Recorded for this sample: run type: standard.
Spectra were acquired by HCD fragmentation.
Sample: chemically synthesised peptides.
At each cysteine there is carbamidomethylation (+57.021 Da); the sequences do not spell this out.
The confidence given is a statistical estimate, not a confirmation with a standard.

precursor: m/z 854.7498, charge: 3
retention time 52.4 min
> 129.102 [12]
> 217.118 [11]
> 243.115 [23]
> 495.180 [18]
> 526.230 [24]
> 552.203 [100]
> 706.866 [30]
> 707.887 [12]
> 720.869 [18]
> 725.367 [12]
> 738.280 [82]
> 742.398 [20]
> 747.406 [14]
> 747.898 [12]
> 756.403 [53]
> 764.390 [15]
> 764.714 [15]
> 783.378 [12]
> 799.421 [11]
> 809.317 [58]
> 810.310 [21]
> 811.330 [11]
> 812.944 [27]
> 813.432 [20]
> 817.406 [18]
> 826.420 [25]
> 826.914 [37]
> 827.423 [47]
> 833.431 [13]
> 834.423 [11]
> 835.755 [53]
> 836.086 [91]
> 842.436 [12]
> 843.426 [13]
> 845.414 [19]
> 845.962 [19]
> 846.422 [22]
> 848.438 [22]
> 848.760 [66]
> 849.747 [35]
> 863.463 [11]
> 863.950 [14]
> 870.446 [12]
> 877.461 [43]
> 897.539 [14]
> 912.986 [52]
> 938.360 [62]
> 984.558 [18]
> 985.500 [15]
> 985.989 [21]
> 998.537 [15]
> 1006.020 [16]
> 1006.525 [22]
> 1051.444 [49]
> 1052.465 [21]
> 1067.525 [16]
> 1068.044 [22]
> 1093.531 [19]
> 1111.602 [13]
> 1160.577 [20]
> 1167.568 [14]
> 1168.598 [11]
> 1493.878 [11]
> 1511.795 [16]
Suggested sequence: GVESVLEKGVLDEGVLEAWGCCR
Reliability: 0.90
Chemical formula: C109H176N30O37S2
Monoisotopic mass: 2561.2254 Da
Neutral mass: 2561.228 Da
Fragment matches:
> 129.102 [12] a2
> 217.118 [11] n/a
> 243.115 [23] n/a
> 495.180 [18] y3
> 526.230 [24] y8^2+
> 552.203 [100] y4
> 706.866 [30] b14^2+
> 707.887 [12] n/a
> 720.869 [18] n/a
> 725.367 [12] n/a
> 738.280 [82] y5
> 742.398 [20] n/a
> 747.406 [14] n/a
> 747.898 [12] n/a
> 756.403 [53] b15^2+
> 764.390 [15] n/a
> 764.714 [15] n/a
> 783.378 [12] n/a
> 799.421 [11] n/a
> 809.317 [58] y6
> 810.310 [21] n/a
> 811.330 [11] n/a
> 812.944 [27] b16^2+
> 813.432 [20] n/a
> 817.406 [18] n/a
> 826.420 [25] n/a
> 826.914 [37] n/a
> 827.423 [47] n/a
> 833.431 [13] n/a
> 834.423 [11] n/a
> 835.755 [53] n/a
> 836.086 [91] n/a
> 842.436 [12] n/a
> 843.426 [13] n/a
> 845.414 [19] n/a
> 845.962 [19] n/a
> 846.422 [22] n/a
> 848.438 [22] n/a
> 848.760 [66] n/a
> 849.747 [35] n/a
> 863.463 [11] n/a
> 863.950 [14] n/a
> 870.446 [12] n/a
> 877.461 [43] b17^2+
> 897.539 [14] n/a
> 912.986 [52] b18^2+
> 938.360 [62] y7
> 984.558 [18] n/a
> 985.500 [15] n/a
> 985.989 [21] n/a
> 998.537 [15] n/a
> 1006.020 [16] b19^2+
> 1006.525 [22] b19^2+ iso1
> 1051.444 [49] y8
> 1052.465 [21] n/a
> 1067.525 [16] n/a
> 1068.044 [22] n/a
> 1093.531 [19] n/a
> 1111.602 [13] n/a
> 1160.577 [20] n/a
> 1167.568 [14] n/a
> 1168.598 [11] n/a
> 1493.878 [11] n/a
> 1511.795 [16] b15